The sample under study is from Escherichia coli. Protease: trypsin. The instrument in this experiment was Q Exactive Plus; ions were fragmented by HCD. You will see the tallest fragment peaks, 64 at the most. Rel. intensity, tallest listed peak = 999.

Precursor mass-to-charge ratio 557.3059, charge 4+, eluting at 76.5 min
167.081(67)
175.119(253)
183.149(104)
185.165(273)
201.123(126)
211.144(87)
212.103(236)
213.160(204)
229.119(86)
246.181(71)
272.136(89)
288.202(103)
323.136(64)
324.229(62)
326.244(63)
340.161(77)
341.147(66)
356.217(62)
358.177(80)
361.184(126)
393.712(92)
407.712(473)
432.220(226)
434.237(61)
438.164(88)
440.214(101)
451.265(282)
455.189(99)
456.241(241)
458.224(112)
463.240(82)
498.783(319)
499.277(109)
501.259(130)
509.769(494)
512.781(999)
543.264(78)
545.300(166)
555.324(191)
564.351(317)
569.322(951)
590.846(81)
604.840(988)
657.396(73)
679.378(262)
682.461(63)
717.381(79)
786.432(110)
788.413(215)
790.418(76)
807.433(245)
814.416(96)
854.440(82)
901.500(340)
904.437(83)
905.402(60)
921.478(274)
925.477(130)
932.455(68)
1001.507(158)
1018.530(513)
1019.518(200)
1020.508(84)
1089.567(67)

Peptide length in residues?
The peptide is 19 residues long.

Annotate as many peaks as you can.
175.12 y1 +R
288.20 y2 +L
451.27 y3 +Y
564.35 y4 +I
679.38 y5 +D
807.43 y6 +Q
921.48 y7 +N
1018.53 y8 +P
509.77 y8^2+
1089.57 y9 +A
543.26 b4
272.14 b4^2+
358.18 b6^2+ +TA
814.42 b7 +V
407.71 b7^2+
456.24 b8^2+ +P
512.78 b9^2+ +L
569.32 b10^2+ +L
604.84 b11^2+ +A
434.24 y3-17
1001.51 y8-17
501.26 y8-17^2+
183.15 int(PL-28)
201.12 int(DI-28)
211.14 int(PL)
212.10 int(PN)
229.12 int(DI)
324.23 int(PLL)
340.16 int(PNQ)
455.19 int(PNQD)

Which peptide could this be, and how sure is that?
  RRDDTAVPLLAPNQDIYLR: very high

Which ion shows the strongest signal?
It is b9^2+ at m/z 512.781: the first 9 residues (RRDDTAVPL), charge 2+.

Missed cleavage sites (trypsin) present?
missed=2; after R1 and R2.

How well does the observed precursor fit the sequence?
m/z (calc) = 557.3052; error = +1.3 ppm.